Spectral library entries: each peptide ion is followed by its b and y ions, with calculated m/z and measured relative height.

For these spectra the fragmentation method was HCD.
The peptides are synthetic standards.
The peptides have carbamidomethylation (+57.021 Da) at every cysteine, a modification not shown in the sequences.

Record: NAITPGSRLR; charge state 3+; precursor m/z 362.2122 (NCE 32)
  [175.119,170] y_1
  [186.087,80] b_2
  [288.203,40] y_2
  [294.682,90] y_5(2+)
  [299.171,20] b_3
  [343.209,999] y_6(2+)
  [393.733,549] y_7(2+)
  [399.217,30] b_8(2+)
  [400.219,20] b_4
  [450.275,120] y_8(2+)
  [485.793,70] y_9(2+)
  [531.336,10] y_4
  [588.358,40] y_5
  [685.410,140] y_6
  [786.458,10] y_7

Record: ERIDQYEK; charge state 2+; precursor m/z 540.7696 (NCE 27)
  [147.113,571] y_1
  [276.155,143] y_2
  [476.248,571] y_7(2+)
  [514.262,571] b_4
  [567.277,428] y_4
  [642.321,428] b_5
  [805.384,571] b_6
  [934.427,999] b_7

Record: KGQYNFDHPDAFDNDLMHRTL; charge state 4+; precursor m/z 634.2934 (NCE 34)
  [132.102,219] y_1
  [186.124,66] b_2
  [233.150,44] y_2
  [263.658,329] y_4(2+)
  [314.182,66] b_3
  [329.179,187] y_5(2+)
  [385.721,132] y_6(2+)
  [389.251,307] y_3
  [443.234,44] y_7(2+)
  [477.246,66] b_4
  [483.226,33] y_12(3+)
  [495.725,99] b_8(2+)
  [500.256,88] y_8(2+)
  [515.577,88] y_13(3+)
  [526.310,999] y_4
  [557.769,33] y_9(2+)
  [561.263,22] y_14(3+)
  [591.289,44] b_5
  [601.765,241] b_10(2+)
  [631.303,44] y_10(2+)
  [637.283,285] b_11(2+)
  [657.350,878] y_5
  [666.822,77] y_11(2+)
  [710.818,110] b_12(2+)
  [724.335,77] y_12(2+)
  [738.357,33] b_6
  [740.997,11] y_18(3+)
  [768.331,241] b_13(2+)
  [770.434,198] y_6
  [772.862,176] y_13(2+)
  [802.690,22] y_20(3+)
  [825.353,99] b_14(2+)
  [841.391,33] y_14(2+)
  [853.384,241] b_7
  [882.866,307] b_15(2+)
  [885.461,99] y_7
  [898.905,11] y_15(2+)
  [939.408,22] b_16(2+)
  [972.439,44] y_16(2+)
  [990.443,176] b_8
  [999.504,55] y_8
  [1029.460,22] y_17(2+)
  [1110.992,22] y_18(2+)
  [1114.531,55] y_9
  [1261.599,11] y_10
  [1332.636,11] y_11

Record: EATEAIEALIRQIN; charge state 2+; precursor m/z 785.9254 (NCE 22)
  [133.061,90] y_1
  [201.087,30] b_2
  [246.145,180] y_2
  [302.135,70] b_3
  [374.203,150] y_3
  [431.177,60] b_4
  [502.214,190] b_5
  [530.305,579] y_4
  [599.327,270] b_11(2+)
  [615.298,200] b_6
  [643.389,340] y_5
  [663.357,999] b_12(2+)
  [685.886,30] y_12(2+)
  [719.899,360] b_13(2+)
  [744.341,110] b_7
  [756.473,190] y_6
  [815.378,150] b_8
  [827.510,200] y_7
  [928.462,210] b_9
  [956.552,310] y_8
  [1041.546,130] b_10
  [1069.636,140] y_9
  [1140.674,70] y_10
  [1197.647,180] b_11
  [1269.716,20] y_11
  [1325.706,170] b_12
  [1438.790,30] b_13